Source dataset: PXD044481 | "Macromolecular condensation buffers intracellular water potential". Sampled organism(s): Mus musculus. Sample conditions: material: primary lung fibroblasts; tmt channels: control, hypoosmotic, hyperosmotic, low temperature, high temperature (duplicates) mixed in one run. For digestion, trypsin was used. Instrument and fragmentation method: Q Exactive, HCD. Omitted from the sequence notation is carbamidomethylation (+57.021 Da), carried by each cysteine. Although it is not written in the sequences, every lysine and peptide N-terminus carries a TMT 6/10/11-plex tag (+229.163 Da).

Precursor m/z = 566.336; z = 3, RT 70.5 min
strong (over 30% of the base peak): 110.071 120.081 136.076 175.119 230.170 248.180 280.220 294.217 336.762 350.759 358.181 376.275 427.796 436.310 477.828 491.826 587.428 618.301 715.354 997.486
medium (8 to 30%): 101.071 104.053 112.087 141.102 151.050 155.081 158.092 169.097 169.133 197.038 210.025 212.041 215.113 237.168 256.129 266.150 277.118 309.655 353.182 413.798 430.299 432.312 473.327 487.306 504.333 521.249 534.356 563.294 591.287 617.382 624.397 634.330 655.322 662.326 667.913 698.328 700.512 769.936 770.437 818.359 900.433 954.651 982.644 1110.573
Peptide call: KLPGQPPASMGR (99%)
Elemental formula: C69[13C]8H131N19[15N]2O19S
Theoretical neutral mass: 1695.9860 Da
Explained intensity: 52%
Bond coverage: 10 of 11
Protein: Rab GDP dissociation inhibitor beta (Gdi2, Q61598)
Taxon: Mus musculus
Observed mass: 1695.986 Da
Specificity: one end was not made by the enzyme
Order not fixed by the main ion series: M10-G11
Fragment matches:
Q immonium	101.071
M immonium	104.053
R-NH3 immonium	112.087
int. PA-CO	141.102
int. PG	155.081
y1-NH3	158.092
int. PA	169.097
y1	175.119
y2-NH3	215.113
tag ion	230.170
int. PAS	256.129
int. PPA	266.150
b1 2+	294.217
y6 2+	309.655
b2 2+	350.759
int. PPAS	353.182
y7 2+	358.181
b4 2+	427.796
b5 2+	491.826
y5	521.249
b1	587.428
y6	618.301
b8 2+	624.397
b9 2+	667.913
y7-NH3	698.328
b2	700.512
y7	715.354
y9	900.433
a5	954.651
b5	982.644
y10	997.486
y11	1110.573